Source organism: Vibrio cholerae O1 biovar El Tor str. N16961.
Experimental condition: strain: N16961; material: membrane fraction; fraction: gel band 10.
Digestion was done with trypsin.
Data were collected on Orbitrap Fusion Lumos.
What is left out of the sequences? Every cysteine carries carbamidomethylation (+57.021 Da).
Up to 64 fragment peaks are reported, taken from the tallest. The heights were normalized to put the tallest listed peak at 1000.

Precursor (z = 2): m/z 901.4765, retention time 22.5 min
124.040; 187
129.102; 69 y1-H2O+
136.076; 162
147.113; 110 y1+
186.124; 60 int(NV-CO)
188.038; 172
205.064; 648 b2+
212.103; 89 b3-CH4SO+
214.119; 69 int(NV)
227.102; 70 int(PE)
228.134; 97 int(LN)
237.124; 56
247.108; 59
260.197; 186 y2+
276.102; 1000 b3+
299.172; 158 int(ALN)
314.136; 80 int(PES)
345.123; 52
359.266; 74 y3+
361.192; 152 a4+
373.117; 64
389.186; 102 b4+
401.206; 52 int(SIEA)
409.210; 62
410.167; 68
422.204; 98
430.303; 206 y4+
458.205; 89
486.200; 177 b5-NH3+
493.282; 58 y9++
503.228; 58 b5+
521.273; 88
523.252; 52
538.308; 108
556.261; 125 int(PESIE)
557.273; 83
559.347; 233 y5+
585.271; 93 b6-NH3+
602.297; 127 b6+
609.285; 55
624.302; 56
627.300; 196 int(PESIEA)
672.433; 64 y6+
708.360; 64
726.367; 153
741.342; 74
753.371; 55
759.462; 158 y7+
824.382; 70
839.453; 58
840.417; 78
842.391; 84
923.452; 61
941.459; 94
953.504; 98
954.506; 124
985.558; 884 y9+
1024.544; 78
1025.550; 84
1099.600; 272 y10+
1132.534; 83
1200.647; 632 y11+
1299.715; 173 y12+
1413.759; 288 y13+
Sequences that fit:
1. GM[Oxidation]ALNVTNPESIEAVLK [90%]
PTMs: oxidation on M2
Formula: C77H132N20O27S
Monoisotopic mass: 1800.9292 Da
Precursor error: +5.2 ppm
Bonds covered: 14 of 16
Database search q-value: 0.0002
Precursor neutral mass: 1800.938 Da
Order not fixed by the main ion series: G1-M2, P9-E10